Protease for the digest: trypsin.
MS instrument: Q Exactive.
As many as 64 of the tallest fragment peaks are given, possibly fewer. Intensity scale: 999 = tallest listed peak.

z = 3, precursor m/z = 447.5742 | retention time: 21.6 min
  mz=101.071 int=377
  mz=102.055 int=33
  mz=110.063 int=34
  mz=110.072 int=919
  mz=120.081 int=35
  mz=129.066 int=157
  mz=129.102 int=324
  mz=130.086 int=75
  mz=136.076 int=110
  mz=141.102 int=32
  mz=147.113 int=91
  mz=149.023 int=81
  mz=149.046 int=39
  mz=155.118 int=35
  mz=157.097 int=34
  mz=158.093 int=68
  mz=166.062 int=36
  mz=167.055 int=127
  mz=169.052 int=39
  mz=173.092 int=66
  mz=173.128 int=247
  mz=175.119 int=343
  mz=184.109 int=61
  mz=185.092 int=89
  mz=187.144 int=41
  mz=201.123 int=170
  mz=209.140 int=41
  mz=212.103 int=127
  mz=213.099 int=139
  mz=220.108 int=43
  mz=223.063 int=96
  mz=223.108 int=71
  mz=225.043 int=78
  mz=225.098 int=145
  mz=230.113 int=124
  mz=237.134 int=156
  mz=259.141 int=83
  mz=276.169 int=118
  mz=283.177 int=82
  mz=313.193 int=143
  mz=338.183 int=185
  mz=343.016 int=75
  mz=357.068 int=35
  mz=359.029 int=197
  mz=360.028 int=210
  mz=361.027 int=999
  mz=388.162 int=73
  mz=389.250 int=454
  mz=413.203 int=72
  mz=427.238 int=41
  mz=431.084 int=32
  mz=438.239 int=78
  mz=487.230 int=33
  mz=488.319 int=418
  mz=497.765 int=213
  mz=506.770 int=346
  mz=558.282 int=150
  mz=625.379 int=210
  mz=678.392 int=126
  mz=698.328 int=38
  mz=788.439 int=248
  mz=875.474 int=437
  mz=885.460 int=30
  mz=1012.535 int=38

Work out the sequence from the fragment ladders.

Precursor m/z = 447.5742, charge = 3+, neutral mass = 1339.701 Da.

y ladder, read from the C-terminal end, beginning with water plus a proton (19.018):
y1 175.119: +156.101 = R
y2 276.169: +101.050 = T
y3 389.250: +113.081 = L/I
y4 488.319: +99.069 = V
y5 625.379: +137.060 = H
y6 788.439: +163.060 = Y
y7 875.474: +87.035 = S
y8 1012.535: +137.061 = H
From: last y ion; to: whole peptide (MH+); difference: 328.17 = residues left unassigned

b series, read from the N-terminus, beginning at a proton (1.007):
b 129.066: +128.059 = a gap that may be Q, or A + G (this step gives no order)
b 230.113: +101.047 = T

b 230.113 plus y 1012.535 differs from the neutral mass plus two protons by 99.07 = V

Result: (128.059 Da)TVHSYHVLTR, incomplete where a mass is shown. Leu and Ile weigh the same, so both are written L.

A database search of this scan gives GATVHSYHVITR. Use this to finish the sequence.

GA accounts for the 128.059 gap (calc. 128.059).
Its calculated mass is 1339.700 Da, and the precursor gives 1339.701.

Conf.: 0.99
Marked peaks: [(101.071, "a2+"), (110.072, "imm H"), (129.066, "b2+"), (136.076, "imm Y"), (158.093, "y1-NH3+"), (173.092, "AT internal"), (173.128, "TV-CO internal"), (175.119, "y1+"), (201.123, "TV internal"), (209.140, "VH-CO internal"), (212.103, "b3-H2O+"), (225.098, "HS internal"), (230.113, "b3+"), (237.134, "VH internal"), (259.141, "y2-NH3+"), (276.169, "y2+"), (313.193, "y5++"), (338.183, "TVH internal"), (388.162, "HSY internal"), (389.250, "y3+"), (438.239, "y7++"), (487.230, "VHSY internal"), (488.319, "y4+"), (497.765, "y8-H2O++"), (506.770, "y8++"), (625.379, "y5+"), (698.328, "b7-H2O+"), (788.439, "y6+"), (875.474, "y7+"), (1012.535, "y8+")]